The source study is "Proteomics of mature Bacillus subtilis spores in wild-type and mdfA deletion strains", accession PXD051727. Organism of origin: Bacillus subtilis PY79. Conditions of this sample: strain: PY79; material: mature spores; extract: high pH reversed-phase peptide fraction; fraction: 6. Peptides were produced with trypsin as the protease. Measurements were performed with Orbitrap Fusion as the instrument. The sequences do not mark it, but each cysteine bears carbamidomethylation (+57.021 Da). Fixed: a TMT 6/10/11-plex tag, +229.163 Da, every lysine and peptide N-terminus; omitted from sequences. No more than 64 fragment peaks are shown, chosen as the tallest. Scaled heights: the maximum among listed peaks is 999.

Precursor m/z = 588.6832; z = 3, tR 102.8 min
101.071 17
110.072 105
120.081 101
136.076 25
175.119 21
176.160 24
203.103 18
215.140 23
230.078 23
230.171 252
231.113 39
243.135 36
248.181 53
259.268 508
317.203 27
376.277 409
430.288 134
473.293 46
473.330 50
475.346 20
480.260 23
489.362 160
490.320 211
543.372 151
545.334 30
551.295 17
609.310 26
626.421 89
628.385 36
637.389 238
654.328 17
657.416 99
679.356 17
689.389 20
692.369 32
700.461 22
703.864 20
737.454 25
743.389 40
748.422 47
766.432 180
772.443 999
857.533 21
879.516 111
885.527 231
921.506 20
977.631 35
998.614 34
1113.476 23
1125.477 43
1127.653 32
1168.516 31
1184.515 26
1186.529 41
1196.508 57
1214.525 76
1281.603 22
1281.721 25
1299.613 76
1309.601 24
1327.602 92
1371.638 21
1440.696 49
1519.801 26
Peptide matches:
#1 SLLNDILEFNK: very strong
Modifications: only the fixed ones | Molecular formula: C75[13C]8H136N16[15N]2O23 | Monoisotopic mass: 1763.0235 Da | Cleavages seen: 10 of 10 | Protein's organism: Bacillus subtilis | Measured neutral mass: 1763.028 Da | Residues whose order the peaks leave open: none
Peak assignments: {"120.081": "Imm-F", "215.140": "LE-28 internal", "230.078": "ND internal", "230.171": "tag ion", "243.135": "LE internal", "317.203": "b1", "376.277": "y1", "430.288": "b2", "473.293": "y2-17", "490.320": "y2", "543.372": "b3", "637.389": "y3", "657.416": "b4", "748.422": "y4-18", "766.432": "y4", "772.443": "b5", "857.533": "a6", "879.516": "y5", "885.527": "b6", "998.614": "b7", "1127.653": "b8"}